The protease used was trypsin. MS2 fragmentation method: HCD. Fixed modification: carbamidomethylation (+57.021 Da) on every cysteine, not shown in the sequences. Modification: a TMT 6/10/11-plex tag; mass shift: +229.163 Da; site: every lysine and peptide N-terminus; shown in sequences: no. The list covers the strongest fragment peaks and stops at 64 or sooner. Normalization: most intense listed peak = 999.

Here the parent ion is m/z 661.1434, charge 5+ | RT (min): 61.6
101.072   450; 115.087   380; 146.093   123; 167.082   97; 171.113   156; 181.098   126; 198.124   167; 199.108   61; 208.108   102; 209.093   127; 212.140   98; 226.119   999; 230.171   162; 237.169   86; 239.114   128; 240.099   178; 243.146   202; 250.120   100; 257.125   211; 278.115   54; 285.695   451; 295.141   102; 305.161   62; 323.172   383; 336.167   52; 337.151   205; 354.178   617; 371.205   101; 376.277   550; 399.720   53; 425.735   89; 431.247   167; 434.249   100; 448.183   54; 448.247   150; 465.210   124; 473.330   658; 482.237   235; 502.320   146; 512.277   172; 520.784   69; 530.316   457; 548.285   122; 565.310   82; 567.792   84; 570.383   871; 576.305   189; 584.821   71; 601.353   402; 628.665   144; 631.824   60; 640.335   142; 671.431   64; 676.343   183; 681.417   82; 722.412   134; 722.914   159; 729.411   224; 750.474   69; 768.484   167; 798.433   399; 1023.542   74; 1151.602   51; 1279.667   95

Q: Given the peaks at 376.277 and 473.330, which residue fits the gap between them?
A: The gap is 97.053, which matches proline (P), residue mass 97.053.

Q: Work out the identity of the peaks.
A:
mz,ion
376.277,y1
473.330,y2
237.169,y2 2+
570.383,y3
285.695,y3 2+
671.431,y4
768.484,y5
722.412,y11 2+
431.247,b3
530.316,b4
601.353,b5
729.411,b6
750.474,y5-H2O
798.433,b7-H3PO4
1023.542,b9-H3PO4
1151.602,b10-H3PO4
1279.667,b11-H3PO4
502.320,a4
323.172,int. QPP
354.178,int. PQQ
482.237,int. PQQQ
548.285,int. PPQPQ
676.343,int. PQQQPP
101.072,imm(Q)
230.171,whole tag
722.914,y11 2+ isotope

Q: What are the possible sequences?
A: GSGVAQS[Phospho]PQQQPQQQPPQPQQPTPPK - 0.99

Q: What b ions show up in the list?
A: b3, b4, b5 and b6.

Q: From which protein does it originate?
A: Phosphofurin acidic cluster sorting protein 1 (Pacs1, Q8K212), residues 22 to 47.